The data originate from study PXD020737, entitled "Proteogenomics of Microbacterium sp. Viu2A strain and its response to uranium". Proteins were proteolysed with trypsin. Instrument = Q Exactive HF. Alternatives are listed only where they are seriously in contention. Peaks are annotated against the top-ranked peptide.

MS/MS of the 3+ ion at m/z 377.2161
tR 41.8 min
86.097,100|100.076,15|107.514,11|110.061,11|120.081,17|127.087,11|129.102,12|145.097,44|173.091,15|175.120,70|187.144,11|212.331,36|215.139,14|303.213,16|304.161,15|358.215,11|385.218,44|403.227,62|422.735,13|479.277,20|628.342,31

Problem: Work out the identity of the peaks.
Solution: 86.097: imm(L/I); 175.120: y1; 403.227: y3; 385.218: b3; 628.342: b6; 304.161: y2; 127.087: b2-NH3(2+)

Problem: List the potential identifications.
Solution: RIDVGSVVER
Confidence: 0.98

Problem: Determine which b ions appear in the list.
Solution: b3 and b6.

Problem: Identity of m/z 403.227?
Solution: You are looking at y3 at m/z 403.227, which corresponds to the last 3 residues (VER), charge 1+.

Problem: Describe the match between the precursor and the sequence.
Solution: Compared with the calculated m/z (377.2157), the error amounts to +1.2 ppm.

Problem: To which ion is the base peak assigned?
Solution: m/z 86.097: imm(L/I), the immonium ion of leucine or isoleucine.